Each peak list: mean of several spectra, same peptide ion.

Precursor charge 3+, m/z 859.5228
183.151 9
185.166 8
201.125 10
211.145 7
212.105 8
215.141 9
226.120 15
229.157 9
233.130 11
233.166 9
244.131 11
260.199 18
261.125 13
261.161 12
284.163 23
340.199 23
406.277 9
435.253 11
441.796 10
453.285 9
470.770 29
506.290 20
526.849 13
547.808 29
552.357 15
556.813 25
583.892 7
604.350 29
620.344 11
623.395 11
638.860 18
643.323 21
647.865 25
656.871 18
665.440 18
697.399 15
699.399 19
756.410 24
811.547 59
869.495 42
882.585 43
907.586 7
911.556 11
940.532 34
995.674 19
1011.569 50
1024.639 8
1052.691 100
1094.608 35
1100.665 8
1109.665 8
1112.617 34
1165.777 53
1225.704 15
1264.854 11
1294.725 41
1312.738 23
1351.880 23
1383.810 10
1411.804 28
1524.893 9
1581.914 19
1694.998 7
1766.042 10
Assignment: Q(pyro)RLFDIIAATISVLGIAPNKLVLK (99%)
Modifications: cyclisation to pyroglutamate on Q1
Chemical formula: C121H206N30O31
Theoretical neutral mass: 2575.5465 Da
Share of listed intensity explained: 87%
Cleavages seen: 15 of 23
Source protein: Ribosomal RNA large subunit methyltransferase K/L (rlmL, P75864)
Residues: 457-480
Organism: Escherichia coli
Order taken from the database: Q1-D5, P18-L21, L23-K24
Fragment matches:
- 201.125: int(IS)
- 212.105: int(PN)
- 215.141: int(TI)
- 226.120: int(AAT-H2O)
- 233.166: int(LF-CO)
- 244.131: int(AAT)
- 260.199: y2+
- 261.161: int(LF)
- 340.199: int(PNK)
- 406.277: y7++
- 435.253: b7++
- 441.796: y8++
- 453.285: int(PNKL)
- 470.770: b8++
- 506.290: b9++
- 526.849: y10++
- 547.808: b10-H2O++
- 552.357: int(PNKLV)
- 556.813: b10++
- 604.350: b11-H2O++
- 643.323: b5+
- 647.865: b12-H2O++
- 656.871: b12++
- 665.440: int(PNKLVL)
- 697.399: b13-H2O++
- 756.410: b6+
- 811.547: y7+
- 869.495: b7+
- 882.585: y8+
- 940.532: b8+
- 995.674: y9+
- 1011.569: b9+
- 1052.691: y10+
- 1094.608: b10-H2O+
- 1100.665: b21-H2O++
- 1109.665: b21++
- 1112.617: b10+
- 1165.777: y11+
- 1225.704: b11+
- 1264.854: y12+
- 1294.725: b12-H2O+
- 1312.738: b12+
- 1351.880: y13+
- 1383.810: a13+
- 1411.804: b13+
- 1524.893: b14+
- 1581.914: b15+
- 1694.998: b16+
- 1766.042: b17+

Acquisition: Biological source: Escherichia coli. Acquired with HCD fragmentation.